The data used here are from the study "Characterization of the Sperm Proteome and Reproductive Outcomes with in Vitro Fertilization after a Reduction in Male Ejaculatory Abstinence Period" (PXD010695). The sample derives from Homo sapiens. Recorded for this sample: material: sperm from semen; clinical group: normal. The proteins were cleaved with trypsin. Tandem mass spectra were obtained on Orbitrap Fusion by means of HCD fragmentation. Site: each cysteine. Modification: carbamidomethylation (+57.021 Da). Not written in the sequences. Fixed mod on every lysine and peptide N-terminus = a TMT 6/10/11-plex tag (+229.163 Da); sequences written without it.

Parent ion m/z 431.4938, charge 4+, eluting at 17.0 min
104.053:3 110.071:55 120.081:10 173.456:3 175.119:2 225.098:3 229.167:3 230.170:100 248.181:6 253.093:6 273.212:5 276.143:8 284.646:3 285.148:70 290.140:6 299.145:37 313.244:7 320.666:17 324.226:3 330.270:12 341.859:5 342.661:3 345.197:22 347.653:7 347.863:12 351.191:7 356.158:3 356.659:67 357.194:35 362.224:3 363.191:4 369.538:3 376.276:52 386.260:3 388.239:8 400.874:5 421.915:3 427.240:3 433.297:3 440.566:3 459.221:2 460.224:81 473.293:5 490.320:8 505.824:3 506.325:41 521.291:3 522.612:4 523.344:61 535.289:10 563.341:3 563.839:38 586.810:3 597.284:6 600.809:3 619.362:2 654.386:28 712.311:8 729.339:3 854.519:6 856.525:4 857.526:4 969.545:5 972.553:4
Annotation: 376.276 y1 +K, 523.344 y2 +F, 654.386 y3 +M, 506.325 y4²⁺ +K, 563.839 y5²⁺ +D, 421.915 y6³⁺ +H, 345.197 b1 +D, 460.224 b2 +D, 597.284 b3 +H, 299.145 b3²⁺, 712.311 b4 +D, 356.659 b4²⁺, 535.289 b5²⁺ +K, 357.194 b5³⁺, 600.809 b6²⁺ +M, 400.874 b6³⁺, 290.140 b3-H2O²⁺, 347.653 b4-H2O²⁺, 427.240 prec-NH3⁴⁺, 225.098 int. DH-CO, 253.093 int. DH, 473.293 int. DK, 104.053 M immonium, 110.071 H immonium, 120.081 F immonium, 230.170 tag ion
Best hit: DDHDKMFK
Confidence in the match: 0.99
Modifications: only the fixed ones
Elemental formula: C68[13C]12H126N15[15N]3O21S
Calculated mass: 1721.9379 Da
Precursor error: +4.7 ppm
Share of listed intensity explained: 74%
Cleavages seen: 7 of 7
Taxon: Homo sapiens
Stretches of unproven order: none